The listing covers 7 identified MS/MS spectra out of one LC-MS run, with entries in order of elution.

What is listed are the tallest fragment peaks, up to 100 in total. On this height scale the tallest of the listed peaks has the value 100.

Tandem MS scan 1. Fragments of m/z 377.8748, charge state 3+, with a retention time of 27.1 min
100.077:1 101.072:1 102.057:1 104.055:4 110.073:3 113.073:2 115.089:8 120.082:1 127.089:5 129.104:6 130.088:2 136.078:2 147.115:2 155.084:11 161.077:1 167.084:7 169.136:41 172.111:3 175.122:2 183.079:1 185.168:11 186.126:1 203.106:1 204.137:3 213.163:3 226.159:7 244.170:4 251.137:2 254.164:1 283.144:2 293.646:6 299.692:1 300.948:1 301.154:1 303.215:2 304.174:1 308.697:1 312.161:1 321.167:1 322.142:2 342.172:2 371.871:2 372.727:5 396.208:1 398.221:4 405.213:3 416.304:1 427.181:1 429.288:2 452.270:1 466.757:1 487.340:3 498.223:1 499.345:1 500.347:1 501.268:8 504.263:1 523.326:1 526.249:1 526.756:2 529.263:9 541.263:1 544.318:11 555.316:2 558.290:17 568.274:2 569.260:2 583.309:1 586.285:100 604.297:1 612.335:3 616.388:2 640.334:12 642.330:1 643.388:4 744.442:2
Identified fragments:
175.122 y(1)
303.215 y(2)
416.304 y(3)
487.340 y(4)
244.170 y(4)++
616.388 y(5)
308.697 y(5)++
744.442 y(7)
372.727 y(7)++
466.757 y(9)++
299.692 y(5)-H2O++
183.079 b(2)-NH3
427.181 b(5)-H2O
498.223 b(6)-H2O
101.072 a(1)
172.111 a(2)
371.871 prec-H2O+++
102.057 imm. E
104.055 imm. M
Top candidate: QAGMGAEAIKR (prob. 0.90)
Chemical formula: C46H82N16O15S
Error: +14.1 ppm
Species: Brochothrix thermosphacta
Precursor neutral mass: 1130.603 Da

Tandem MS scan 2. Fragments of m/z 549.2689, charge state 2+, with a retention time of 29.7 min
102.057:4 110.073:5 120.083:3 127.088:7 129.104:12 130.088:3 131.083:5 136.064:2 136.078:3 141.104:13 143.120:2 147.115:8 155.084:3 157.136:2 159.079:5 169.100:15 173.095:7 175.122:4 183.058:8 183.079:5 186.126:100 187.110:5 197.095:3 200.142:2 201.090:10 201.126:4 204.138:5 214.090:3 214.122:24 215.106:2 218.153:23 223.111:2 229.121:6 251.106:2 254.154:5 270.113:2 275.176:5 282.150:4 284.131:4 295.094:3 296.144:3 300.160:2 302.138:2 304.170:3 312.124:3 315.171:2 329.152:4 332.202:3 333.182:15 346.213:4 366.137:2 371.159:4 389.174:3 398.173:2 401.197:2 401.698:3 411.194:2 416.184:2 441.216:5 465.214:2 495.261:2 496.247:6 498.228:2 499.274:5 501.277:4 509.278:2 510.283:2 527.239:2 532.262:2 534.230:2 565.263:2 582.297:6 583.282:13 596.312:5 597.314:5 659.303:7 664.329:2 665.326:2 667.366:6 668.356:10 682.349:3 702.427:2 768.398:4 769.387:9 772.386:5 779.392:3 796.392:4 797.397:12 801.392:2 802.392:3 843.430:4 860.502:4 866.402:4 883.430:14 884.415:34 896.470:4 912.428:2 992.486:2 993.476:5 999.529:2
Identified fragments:
147.115 y(1)
218.153 y(2)
333.182 y(3)
496.247 y(4)
583.282 y(5)
682.349 y(6)
769.387 y(7)
884.415 y(8)
214.122 b(2)
329.152 b(3)
416.184 b(4)
129.104 y(1)-H2O
130.088 y(1)-NH3
200.142 y(2)-H2O
201.126 y(2)-NH3
315.171 y(3)-H2O
665.326 y(6)-NH3
866.402 y(8)-H2O
197.095 b(2)-NH3
312.124 b(3)-NH3
398.173 b(4)-H2O
498.228 b(5)-NH3
186.126 a(2)
169.100 int. SV-H2O
187.110 int. SV
215.106 int. VD
223.111 int. SY-CO
251.106 int. SY
302.138 int. VDS
366.137 int. SYN[Deamidated]
389.174 int. DSVS
136.078 imm. Y
Top candidate: NVDSVSYN[Deamidated]AK (prob. 0.99)
Chemical formula: C46H72N12O19
Error: +17.8 ppm
Precursor neutral mass: 1096.523 Da

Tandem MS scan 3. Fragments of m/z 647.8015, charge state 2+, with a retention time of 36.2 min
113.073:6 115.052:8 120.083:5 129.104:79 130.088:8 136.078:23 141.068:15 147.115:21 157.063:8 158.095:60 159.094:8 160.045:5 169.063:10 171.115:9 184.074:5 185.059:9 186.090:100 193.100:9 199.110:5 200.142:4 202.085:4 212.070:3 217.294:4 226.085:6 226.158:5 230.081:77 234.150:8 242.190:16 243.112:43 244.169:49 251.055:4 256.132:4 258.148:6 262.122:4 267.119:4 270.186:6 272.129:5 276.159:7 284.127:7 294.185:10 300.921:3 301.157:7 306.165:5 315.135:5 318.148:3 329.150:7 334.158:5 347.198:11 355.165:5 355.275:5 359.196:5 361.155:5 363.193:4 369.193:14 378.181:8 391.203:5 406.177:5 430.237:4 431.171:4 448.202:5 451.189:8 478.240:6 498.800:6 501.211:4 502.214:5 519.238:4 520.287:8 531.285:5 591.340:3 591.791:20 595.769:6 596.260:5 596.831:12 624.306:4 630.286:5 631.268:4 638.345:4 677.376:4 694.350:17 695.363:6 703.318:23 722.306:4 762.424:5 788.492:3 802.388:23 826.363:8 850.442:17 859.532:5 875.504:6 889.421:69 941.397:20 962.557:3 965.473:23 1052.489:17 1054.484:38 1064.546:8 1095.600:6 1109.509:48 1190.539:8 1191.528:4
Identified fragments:
147.115 y(1)
276.159 y(2)
347.198 y(3)
478.240 y(4)
703.318 y(7)
802.388 y(8)
889.421 y(9)
1052.489 y(10)
1109.509 y(11)
186.090 b(2)
243.112 b(3)
406.177 b(4)
129.104 y(1)-H2O
130.088 y(1)-NH3
258.148 y(2)-H2O
169.063 b(2)-NH3
226.085 b(3)-NH3
158.095 a(2)
378.181 a(4)
284.127 int. SVD[Dehydrated]
136.078 imm. Y
Top candidate: NAGYSVD[Dehydrated]GAMAEK (prob. 0.85); or something else (prob. 0.15)
Chemical formula: C54H83N15O20S
Error: +17.4 ppm
Precursor neutral mass: 1293.588 Da

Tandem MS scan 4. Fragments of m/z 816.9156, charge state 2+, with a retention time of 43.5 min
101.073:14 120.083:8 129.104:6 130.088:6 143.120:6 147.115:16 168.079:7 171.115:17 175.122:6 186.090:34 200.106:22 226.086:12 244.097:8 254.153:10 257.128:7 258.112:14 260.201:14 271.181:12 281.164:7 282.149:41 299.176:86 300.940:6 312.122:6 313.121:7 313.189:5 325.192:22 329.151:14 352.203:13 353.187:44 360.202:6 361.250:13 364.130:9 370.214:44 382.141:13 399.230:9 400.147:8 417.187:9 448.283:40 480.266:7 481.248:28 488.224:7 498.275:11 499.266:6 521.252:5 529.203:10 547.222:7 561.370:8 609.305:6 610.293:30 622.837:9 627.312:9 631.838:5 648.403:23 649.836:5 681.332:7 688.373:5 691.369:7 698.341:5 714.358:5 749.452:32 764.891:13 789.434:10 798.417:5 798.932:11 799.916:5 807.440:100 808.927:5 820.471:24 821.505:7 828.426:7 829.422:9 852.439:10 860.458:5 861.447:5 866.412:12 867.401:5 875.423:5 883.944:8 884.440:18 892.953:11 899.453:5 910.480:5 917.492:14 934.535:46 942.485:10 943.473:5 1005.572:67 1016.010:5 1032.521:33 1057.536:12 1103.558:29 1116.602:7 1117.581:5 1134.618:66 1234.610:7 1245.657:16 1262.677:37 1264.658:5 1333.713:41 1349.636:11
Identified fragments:
175.122 y(1)
360.202 y(3)
789.434 y(7)
917.492 y(9)
1032.521 y(10)
1103.558 y(11)
1234.610 y(12)
1349.636 y(13)
171.115 b(2)
399.230 b(4)
143.120 a(2)
101.073 imm. Q
Top candidate: VAIDMAN[Deamidated]GATSQLANR (prob. 0.90)
Chemical formula: C66H113N21O25S
Error: +14.0 ppm
Species: Brochothrix thermosphacta
Precursor neutral mass: 1631.817 Da

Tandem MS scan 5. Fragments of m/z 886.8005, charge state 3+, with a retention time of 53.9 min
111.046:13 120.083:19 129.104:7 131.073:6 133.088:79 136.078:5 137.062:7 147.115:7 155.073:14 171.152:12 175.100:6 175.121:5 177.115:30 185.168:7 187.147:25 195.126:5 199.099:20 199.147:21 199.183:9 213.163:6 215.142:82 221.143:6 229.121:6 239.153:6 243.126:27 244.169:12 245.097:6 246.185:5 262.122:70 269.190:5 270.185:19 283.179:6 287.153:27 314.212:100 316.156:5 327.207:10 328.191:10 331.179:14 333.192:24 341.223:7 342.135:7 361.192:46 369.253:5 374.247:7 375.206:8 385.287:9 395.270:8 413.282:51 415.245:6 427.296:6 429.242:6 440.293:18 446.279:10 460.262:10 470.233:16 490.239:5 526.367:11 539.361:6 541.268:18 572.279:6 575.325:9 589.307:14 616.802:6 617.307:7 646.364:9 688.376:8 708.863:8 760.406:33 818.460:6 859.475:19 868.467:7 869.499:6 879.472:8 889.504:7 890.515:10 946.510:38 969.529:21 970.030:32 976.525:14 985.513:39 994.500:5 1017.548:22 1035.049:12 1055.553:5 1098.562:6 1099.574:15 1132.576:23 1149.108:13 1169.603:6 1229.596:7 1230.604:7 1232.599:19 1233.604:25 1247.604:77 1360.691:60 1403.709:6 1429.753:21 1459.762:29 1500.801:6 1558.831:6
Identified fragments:
147.115 y(1)
246.185 y(2)
374.247 y(3)
244.169 y(4)++
818.460 y(7)
976.525 y(9)
1429.753 y(13)
1500.801 y(14)
879.472 y(16)++
985.513 y(18)++
1035.049 y(19)++
1099.574 y(20)++
1149.108 y(21)++
262.122 b(2)
361.192 b(3)
460.262 b(4)
589.307 b(5)
688.376 b(6)
129.104 y(1)-H2O
245.097 b(2)-NH3
572.279 b(5)-NH3
328.191 int. VVE
341.223 int. IQV
342.135 int. PDE
470.233 int. PDEK
541.268 int. PDEKA
120.083 imm. F
Top candidate: FNVVEVPDEKAPENLSAAEMIQVK at M+1 (prob. 0.99)
Chemical formula: C117H189N29O39S
Species: Brochothrix thermosphacta
Precursor neutral mass: 2657.380 Da (M+1 peak)

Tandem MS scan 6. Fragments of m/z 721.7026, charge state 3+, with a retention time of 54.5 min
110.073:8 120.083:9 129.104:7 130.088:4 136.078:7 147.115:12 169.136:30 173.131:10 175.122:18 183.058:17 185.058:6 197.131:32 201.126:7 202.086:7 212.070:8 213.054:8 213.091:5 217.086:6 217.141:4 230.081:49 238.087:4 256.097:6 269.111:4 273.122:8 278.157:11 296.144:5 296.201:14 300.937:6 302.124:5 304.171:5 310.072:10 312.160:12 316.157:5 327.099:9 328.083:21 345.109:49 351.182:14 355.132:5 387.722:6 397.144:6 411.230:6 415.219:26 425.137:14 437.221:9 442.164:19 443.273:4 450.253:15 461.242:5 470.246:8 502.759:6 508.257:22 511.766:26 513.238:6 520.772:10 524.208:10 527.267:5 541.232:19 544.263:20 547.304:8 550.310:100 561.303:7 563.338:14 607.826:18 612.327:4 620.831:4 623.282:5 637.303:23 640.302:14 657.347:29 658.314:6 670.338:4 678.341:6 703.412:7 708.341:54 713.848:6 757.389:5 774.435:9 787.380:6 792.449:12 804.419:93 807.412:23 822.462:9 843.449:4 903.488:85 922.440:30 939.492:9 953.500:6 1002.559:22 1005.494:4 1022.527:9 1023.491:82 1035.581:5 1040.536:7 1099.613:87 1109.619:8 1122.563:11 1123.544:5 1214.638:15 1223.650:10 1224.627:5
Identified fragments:
175.122 y(1)
437.221 y(3)
508.257 y(4)
637.303 y(5)
708.341 y(6)
807.412 y(7)
922.440 y(8)
1023.491 y(9)
1122.563 y(10)
351.182 b(3)
450.253 b(4)
563.338 b(5)
792.449 b(8)
939.492 b(9)
470.246 b(9)++
1040.536 b(10)
520.772 b(10)++
620.831 b(12)++
678.341 b(13)++
273.122 y(2)-NH3
774.435 b(8)-H2O
387.722 b(8)-H2O++
461.242 b(9)-H2O++
1022.527 b(10)-H2O
511.766 b(10)-H2O++
561.303 b(11)-H2O++
316.157 int. VTD
110.073 imm. H
120.083 imm. F
Top candidate: VNHVLGTAM[Oxidation]TVTDVAEAFDR at M+1 (prob. 0.99)
Chemical formula: C92H148N26O32S
Species: Brochothrix thermosphacta
Precursor neutral mass: 2162.086 Da (M+1 peak)

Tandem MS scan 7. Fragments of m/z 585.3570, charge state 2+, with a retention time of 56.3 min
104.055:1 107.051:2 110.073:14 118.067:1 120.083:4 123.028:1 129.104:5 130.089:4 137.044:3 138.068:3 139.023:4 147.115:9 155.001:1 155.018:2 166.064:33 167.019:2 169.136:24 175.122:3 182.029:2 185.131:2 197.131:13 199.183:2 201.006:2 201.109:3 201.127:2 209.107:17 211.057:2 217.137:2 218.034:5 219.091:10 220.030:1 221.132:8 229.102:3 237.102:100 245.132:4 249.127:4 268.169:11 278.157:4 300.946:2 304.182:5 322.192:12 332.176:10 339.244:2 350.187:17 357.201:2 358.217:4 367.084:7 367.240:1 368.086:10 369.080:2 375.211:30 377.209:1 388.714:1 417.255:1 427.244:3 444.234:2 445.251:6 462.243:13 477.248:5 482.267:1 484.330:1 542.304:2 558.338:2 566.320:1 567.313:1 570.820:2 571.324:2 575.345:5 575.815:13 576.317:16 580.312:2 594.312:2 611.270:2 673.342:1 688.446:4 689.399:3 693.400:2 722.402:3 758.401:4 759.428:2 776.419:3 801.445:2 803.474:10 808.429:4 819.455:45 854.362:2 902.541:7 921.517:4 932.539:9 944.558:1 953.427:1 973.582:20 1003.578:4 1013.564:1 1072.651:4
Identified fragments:
175.122 y(1)
688.446 y(6)
803.474 y(7)
902.541 y(8)
973.582 y(9)
1072.651 y(10)
197.131 b(2)
268.169 b(3)
367.240 b(4)
482.267 b(5)
358.217 y(3)-NH3
445.251 y(4)-NH3
558.338 y(5)-NH3
169.136 a(2)
339.244 a(4)
Top candidate: PVAVDLISSLR (prob. 0.95)
Chemical formula: C52H92N14O16
Error: +15.3 ppm
Species: Brochothrix thermosphacta
Precursor neutral mass: 1168.699 Da

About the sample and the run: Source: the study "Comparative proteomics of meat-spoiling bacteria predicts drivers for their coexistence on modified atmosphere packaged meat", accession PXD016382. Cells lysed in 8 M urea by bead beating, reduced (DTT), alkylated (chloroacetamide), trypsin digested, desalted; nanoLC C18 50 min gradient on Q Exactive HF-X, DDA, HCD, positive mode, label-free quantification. Experimental condition: material: bacterial cells; medium: meat simulation medium; time: exponential growth phase. The proteins had been digested by trypsin. Acquisition details: instrument Q Exactive HF-X, fragmentation HCD.